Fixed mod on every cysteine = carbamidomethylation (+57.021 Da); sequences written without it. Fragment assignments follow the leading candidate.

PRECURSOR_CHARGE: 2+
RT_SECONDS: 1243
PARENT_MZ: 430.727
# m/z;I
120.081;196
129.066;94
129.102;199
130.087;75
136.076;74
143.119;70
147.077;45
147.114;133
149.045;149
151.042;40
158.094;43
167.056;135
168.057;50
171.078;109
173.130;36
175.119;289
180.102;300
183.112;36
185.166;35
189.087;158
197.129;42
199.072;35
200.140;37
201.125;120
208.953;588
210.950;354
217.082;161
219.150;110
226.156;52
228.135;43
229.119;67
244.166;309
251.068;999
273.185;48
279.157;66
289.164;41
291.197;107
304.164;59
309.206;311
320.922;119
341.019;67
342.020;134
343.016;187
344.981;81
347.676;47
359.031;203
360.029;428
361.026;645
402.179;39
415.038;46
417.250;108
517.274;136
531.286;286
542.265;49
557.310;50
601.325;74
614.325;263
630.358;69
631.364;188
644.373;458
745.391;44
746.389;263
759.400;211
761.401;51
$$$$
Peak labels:
ion	m/z
y1 +R	175.119
y2 +E	304.164
y3 +L	417.250
y4 +N	531.286
y5 +L	644.373
y6 +D	759.400
b2 +TD	217.082
y1-NH3	158.094
b2-H2O	199.072
a2	189.087
ID: TDLNLER
Reliability: 99%
Lower-ranked matches: none
Modified residues: none | Calculated mass: 859.4399 Da | Cleavages seen: 6 of 6 | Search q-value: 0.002 | Species: Homo sapiens | Specificity: one end was not made by the enzyme

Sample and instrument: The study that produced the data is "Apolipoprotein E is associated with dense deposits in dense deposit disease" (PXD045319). Organism of origin: Homo sapiens. Conditions of this sample: material: laser-microdissected glomeruli (FFPE kidney biopsy). Enzyme used for proteolysis: trypsin.